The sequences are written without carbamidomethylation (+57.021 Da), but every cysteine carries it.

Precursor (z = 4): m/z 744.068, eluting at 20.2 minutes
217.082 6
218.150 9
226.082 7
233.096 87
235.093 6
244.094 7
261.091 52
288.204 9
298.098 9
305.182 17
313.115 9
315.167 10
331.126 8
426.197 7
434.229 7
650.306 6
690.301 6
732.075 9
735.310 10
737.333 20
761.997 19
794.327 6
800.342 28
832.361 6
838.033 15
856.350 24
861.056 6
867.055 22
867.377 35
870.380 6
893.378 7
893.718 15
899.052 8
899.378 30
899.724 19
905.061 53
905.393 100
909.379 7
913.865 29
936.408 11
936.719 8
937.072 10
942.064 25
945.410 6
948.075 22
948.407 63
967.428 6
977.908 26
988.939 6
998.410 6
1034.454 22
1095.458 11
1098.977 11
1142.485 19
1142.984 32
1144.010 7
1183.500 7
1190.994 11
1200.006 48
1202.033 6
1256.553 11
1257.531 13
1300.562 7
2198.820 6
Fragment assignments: 218.150 y2; 305.182 y3; 434.229 y4; 650.306 y6; 737.333 y7; 1095.458 y10; 856.350 y15++; 913.865 y16++; 977.908 y17++; 1034.454 y18++; 1098.977 y19++; 1142.485 y20++; 761.997 y20+++; 1200.006 y21++; 800.342 y21+++; 1256.553 y22++; 838.033 y22+++; 905.061 y24+++; 948.075 y25+++; 261.091 b2; 1190.994 y21-H2O++; 233.096 a2; 217.082 internal SE; 226.082 internal EN-H2O; 244.094 internal EN; 313.115 internal ENS-H2O; 315.167 internal NSI; 331.126 internal ENS; 905.393 y24+++ isotope; 948.407 y25+++ isotope; 1142.984 y20++ isotope
Best hit: MENSIDSELKDSEREDENDSSEESAK
Assignment confidence: almost certain
Chemical formula: C115H185N33O57S; Calculated monoisotopic mass: 2972.2313 Da; Intensity explained: 69%; Bond coverage: 16 of 25; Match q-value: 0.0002; Observed mass: 2972.243 Da

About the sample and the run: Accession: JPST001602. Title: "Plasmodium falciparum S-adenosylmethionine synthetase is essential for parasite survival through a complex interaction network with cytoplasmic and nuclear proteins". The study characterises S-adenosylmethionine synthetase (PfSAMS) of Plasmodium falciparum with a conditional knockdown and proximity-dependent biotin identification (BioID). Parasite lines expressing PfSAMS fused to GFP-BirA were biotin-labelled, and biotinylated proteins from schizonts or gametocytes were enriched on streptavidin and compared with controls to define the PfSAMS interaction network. Sample details: organism: Plasmodium falciparum; strain: NF54; extract: streptavidin pull-down of biotinylated proteins; method: nanoLC-MS/MS Orbitrap Exploris 480 DDA positive mode. enzyme=trypsin. Fragmentation by HCD.